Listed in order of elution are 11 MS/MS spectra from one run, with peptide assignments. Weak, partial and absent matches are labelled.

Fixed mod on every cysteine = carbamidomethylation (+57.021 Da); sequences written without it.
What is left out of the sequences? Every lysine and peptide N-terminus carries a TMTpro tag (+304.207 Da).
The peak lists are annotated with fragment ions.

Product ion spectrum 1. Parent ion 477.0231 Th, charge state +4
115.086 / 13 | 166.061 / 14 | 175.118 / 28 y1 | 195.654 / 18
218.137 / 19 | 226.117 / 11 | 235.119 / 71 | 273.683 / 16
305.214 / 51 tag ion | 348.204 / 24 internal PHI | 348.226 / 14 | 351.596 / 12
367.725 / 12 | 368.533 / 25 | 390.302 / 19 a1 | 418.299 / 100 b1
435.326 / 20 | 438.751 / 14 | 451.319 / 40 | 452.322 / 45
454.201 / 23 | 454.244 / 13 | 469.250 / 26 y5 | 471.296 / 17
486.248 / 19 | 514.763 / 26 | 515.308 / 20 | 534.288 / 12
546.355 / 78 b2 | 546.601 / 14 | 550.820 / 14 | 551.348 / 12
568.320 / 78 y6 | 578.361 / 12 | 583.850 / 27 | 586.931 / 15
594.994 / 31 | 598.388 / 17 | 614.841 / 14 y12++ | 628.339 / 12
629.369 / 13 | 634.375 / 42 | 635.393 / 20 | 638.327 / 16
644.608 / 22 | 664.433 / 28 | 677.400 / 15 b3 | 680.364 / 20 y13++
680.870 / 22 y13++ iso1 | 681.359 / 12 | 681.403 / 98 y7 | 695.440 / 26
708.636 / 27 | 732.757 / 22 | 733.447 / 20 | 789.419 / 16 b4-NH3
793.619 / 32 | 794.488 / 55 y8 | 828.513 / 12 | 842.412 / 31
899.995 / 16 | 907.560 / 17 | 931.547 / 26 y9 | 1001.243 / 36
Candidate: LQMEAPHIIVGT[Dehydrated]PGR (0.85); alternatively anything else (0.15)
Mods: dehydration on T12
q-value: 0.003

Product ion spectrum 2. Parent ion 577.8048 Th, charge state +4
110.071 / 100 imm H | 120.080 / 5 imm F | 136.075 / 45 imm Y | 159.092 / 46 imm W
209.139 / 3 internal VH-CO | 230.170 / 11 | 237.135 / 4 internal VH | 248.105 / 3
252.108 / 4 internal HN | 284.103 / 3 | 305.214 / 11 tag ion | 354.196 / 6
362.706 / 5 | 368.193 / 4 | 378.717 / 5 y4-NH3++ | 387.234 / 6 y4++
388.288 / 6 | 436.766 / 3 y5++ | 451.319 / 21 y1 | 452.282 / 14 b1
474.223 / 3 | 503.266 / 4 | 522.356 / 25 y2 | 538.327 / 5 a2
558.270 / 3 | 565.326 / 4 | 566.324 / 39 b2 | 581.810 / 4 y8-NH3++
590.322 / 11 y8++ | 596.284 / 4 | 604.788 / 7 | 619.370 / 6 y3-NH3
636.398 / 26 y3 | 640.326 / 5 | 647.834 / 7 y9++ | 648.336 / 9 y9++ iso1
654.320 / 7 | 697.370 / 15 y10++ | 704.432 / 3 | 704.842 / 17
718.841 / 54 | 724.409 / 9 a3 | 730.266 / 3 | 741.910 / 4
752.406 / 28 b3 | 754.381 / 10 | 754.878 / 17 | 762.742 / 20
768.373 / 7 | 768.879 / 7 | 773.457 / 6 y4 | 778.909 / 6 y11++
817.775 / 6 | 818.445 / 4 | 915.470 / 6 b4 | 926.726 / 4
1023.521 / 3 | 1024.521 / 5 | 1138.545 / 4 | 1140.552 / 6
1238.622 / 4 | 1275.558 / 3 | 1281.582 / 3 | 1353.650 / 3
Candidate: FNWYVDGVEVHNAK and a sodium ion in place of a proton (+21.982 Da), position not fixed by the fragments (0.90)

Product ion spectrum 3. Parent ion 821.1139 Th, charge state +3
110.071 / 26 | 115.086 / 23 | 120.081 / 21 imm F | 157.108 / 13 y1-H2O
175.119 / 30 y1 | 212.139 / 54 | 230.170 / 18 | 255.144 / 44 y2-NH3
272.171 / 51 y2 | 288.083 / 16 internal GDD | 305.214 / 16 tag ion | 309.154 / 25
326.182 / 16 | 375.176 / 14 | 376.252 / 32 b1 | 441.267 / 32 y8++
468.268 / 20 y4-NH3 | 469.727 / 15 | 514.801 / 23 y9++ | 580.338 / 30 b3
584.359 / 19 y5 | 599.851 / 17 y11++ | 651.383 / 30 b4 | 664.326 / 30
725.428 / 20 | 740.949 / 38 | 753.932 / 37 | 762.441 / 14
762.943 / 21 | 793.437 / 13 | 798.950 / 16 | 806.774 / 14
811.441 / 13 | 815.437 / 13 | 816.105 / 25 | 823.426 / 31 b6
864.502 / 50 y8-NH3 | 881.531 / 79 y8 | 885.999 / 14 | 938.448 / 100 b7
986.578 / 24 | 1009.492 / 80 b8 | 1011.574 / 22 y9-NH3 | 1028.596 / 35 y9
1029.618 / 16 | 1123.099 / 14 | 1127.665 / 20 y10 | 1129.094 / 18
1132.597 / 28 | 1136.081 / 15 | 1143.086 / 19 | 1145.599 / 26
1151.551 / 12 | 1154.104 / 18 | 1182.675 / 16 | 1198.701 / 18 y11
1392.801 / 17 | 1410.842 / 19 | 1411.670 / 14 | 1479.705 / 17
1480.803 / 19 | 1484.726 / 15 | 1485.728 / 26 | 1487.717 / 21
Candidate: AGFAGDDAPRAVFPSIVGRPR picked at isotope +1 (0.90)
Mods: only the fixed ones
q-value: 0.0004

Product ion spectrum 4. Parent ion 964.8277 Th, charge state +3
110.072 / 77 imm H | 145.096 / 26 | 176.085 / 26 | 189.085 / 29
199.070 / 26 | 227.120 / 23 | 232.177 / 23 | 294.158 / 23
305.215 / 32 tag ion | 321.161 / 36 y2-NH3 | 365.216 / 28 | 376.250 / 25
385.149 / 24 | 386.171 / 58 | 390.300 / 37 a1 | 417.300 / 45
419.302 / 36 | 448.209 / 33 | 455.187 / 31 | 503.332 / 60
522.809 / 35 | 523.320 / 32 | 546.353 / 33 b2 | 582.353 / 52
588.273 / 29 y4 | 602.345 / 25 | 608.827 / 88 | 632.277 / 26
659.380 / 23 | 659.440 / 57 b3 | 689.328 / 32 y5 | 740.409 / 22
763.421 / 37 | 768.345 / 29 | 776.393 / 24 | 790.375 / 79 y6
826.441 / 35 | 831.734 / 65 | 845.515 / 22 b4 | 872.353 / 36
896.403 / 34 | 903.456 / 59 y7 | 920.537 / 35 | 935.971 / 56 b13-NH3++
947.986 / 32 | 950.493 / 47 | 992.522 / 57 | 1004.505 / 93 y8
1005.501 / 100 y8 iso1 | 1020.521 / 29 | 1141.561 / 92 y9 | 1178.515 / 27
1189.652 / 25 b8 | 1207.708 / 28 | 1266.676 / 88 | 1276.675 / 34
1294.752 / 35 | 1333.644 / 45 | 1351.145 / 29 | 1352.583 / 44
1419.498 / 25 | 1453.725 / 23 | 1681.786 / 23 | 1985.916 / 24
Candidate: LQIWDTAGQ[Deamidated]ERFHTITTSYYR picked at isotope +1 (0.85); alternatively anything else (0.15)
Mods: deamidation on Q9

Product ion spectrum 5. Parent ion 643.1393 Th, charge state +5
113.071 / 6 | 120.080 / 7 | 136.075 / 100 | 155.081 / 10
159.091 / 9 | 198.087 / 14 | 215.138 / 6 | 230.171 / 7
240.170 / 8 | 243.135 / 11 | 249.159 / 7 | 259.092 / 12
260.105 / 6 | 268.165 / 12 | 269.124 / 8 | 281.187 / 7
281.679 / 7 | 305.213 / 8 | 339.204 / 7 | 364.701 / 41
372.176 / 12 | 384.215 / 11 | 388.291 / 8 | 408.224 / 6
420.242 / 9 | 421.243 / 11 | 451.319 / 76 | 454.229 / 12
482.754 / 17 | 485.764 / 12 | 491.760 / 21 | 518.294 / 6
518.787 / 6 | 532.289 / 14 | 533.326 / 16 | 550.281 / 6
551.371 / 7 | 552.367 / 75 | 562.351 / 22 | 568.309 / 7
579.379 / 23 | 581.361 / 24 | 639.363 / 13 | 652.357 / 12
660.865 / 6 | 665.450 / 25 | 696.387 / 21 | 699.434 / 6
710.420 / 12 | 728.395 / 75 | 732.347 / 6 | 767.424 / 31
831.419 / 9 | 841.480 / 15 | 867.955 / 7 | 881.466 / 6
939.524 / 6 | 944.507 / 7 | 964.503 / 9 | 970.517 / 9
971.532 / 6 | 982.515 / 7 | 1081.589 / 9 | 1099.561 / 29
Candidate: unidentified

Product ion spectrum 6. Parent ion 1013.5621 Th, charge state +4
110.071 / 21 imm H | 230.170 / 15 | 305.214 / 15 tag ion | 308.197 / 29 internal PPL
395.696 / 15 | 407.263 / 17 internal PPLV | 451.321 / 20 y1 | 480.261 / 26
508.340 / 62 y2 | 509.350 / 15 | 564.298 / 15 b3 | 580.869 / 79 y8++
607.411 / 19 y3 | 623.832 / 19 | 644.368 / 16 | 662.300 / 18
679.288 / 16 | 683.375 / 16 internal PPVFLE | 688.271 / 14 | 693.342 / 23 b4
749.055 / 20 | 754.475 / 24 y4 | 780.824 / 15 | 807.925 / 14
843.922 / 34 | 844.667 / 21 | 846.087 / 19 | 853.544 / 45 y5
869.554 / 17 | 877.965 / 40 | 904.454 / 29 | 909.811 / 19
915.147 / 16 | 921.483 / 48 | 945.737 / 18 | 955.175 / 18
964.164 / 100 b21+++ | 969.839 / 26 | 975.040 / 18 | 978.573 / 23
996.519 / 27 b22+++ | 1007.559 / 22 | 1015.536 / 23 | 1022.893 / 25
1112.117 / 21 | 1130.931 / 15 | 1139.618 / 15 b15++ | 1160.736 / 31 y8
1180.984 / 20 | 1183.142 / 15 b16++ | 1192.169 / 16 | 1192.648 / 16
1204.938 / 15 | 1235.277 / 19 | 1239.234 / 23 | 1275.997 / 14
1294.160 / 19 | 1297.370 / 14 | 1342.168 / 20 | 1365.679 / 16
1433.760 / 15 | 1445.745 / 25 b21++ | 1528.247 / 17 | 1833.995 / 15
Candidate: GSDEPPVFLEIHYKGSPNANEPPLVFVGK picked at isotope +1 (0.90)
Mods: only the fixed ones
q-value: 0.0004

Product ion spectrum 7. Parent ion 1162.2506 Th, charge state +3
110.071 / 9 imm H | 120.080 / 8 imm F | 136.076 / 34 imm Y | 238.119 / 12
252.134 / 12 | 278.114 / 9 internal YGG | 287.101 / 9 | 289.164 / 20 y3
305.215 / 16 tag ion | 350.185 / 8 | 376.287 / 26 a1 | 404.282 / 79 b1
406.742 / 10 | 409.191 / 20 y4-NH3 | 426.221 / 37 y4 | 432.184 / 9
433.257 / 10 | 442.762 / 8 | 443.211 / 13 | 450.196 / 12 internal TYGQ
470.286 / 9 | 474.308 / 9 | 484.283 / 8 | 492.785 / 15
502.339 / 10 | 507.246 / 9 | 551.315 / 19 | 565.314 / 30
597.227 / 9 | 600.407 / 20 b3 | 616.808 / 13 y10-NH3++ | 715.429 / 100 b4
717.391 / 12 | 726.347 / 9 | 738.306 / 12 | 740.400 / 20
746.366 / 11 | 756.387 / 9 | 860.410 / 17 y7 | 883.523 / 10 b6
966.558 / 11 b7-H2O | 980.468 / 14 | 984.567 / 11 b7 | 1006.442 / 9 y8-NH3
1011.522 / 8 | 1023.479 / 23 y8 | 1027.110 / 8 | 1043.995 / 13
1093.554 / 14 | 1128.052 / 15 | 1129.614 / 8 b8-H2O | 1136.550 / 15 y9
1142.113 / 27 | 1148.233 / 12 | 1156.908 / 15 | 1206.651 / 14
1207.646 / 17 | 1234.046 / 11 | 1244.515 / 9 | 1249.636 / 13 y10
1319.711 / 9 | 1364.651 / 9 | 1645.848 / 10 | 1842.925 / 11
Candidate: VPVDPATYGQFYGGDSYIILYN[Deamidated]YRHGGR picked at isotope +1 (0.85); alternatively anything else (0.15)
Mods: deamidation on N22

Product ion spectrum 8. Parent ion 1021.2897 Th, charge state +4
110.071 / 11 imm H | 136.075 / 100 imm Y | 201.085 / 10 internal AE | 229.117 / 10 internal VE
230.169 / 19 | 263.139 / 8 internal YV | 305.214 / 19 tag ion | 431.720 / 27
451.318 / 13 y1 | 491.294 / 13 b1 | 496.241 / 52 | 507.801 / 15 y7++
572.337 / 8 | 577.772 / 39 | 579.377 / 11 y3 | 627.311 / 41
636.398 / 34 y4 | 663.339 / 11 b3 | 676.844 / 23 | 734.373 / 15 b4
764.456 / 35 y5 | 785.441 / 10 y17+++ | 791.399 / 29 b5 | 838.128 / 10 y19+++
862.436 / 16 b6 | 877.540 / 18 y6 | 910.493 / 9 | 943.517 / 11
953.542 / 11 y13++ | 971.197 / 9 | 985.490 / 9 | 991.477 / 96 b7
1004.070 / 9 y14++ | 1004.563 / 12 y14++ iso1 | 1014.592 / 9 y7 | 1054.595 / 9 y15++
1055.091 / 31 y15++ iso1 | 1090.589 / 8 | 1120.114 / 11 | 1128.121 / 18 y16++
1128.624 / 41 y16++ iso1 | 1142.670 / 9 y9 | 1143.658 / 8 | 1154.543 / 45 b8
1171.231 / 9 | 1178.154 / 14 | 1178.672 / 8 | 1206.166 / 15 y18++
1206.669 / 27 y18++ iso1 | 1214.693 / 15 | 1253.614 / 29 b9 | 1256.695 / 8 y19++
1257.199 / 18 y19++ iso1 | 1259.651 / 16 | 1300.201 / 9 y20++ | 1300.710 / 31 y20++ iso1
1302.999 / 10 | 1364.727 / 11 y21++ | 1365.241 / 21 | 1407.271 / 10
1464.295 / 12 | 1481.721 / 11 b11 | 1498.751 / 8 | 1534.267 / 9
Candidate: WGDAGAEYVVESTGVFTTMEKAGAHLQGGAK picked at isotope +2 (0.99)
Mods: only the fixed ones
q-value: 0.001

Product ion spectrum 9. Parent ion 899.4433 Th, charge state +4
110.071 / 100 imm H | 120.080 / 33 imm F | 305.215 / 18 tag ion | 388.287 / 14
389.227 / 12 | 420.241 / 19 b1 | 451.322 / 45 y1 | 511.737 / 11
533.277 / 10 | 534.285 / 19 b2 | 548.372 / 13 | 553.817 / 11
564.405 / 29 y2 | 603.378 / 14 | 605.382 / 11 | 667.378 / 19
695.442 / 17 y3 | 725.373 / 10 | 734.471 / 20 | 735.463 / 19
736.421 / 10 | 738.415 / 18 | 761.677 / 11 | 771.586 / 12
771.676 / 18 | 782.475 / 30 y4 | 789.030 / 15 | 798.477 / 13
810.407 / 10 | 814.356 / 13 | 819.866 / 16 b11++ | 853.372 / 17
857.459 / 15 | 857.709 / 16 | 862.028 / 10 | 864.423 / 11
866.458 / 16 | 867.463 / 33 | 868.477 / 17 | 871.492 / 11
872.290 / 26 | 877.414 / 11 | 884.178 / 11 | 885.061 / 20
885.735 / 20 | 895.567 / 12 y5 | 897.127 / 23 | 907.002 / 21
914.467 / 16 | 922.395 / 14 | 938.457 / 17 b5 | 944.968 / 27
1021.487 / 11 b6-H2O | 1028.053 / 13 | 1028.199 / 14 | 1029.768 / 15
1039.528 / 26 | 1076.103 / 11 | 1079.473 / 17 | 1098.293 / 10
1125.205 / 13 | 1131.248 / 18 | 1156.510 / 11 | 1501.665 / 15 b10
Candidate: DNFQETMEAMHIM[Oxidation]GFSHEEILSMLK picked at isotope +2 (0.75); alternatively anything else (0.25)

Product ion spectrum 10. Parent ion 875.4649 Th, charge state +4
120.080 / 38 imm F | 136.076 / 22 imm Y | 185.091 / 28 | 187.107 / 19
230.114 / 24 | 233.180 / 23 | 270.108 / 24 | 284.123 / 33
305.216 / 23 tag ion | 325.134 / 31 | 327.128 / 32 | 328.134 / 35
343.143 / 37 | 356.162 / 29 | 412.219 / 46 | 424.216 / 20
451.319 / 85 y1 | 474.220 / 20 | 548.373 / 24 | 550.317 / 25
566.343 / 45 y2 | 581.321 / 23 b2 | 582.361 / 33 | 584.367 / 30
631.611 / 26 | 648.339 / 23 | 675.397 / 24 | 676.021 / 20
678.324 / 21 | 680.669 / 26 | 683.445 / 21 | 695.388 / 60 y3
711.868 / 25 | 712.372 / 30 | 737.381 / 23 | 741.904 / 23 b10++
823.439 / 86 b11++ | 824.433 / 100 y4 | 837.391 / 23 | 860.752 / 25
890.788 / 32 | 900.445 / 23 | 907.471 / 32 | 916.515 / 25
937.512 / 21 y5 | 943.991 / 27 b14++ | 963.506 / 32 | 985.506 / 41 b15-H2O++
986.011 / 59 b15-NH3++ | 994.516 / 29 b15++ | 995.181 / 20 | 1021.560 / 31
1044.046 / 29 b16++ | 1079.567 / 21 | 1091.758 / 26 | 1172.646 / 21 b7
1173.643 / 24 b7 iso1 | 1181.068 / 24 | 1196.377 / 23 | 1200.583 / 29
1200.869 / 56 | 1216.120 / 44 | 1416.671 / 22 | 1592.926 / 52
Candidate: FEPPLFHPNVYPSGTVCLSILEEDK picked at isotope +2 (0.99)
Mods: only the fixed ones
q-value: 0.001

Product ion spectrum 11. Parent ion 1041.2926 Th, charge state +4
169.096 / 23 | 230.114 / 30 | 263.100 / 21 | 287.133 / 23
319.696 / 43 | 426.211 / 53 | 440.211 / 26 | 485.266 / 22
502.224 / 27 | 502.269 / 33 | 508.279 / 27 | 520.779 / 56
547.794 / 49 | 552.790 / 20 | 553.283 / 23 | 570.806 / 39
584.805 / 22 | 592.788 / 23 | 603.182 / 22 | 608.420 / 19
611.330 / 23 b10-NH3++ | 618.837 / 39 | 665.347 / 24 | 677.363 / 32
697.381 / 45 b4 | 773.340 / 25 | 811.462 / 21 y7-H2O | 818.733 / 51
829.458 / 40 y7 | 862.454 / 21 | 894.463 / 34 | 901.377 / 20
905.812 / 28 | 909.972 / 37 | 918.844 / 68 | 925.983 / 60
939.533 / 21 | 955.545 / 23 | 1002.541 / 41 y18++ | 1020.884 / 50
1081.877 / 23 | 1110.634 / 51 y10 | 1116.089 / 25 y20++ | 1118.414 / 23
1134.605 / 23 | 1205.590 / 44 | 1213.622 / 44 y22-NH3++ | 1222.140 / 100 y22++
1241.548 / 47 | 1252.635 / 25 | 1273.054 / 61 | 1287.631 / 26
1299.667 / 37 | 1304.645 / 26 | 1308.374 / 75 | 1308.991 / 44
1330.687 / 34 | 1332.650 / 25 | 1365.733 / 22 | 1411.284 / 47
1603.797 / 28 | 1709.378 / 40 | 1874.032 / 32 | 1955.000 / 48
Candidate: FGSTRGAGTVFDAFPDQVAIQLN[Deamidated]DTHPALAIPELMR picked at isotope +1 (0.25); alternatively FGSTRGAGTVFDAFPDQ[Deamidated]VAIQLNDTHPALAIPELMR picked at isotope +1 (0.10); alternatively FGSTRGAGTVFDAFPDQVAIQ[Deamidated]LNDTHPALAIPELMR picked at isotope +1 (0.05); alternatively anything else (0.60)

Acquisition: The sample was obtained from Homo sapiens. Sample details: run type: fraction series; material: spinal cord tissue; extract: high-pH reversed-phase peptide fraction; fraction: 05. The sample was digested using trypsin. The instrument in this experiment was Orbitrap Astral; ions were fragmented by HCD.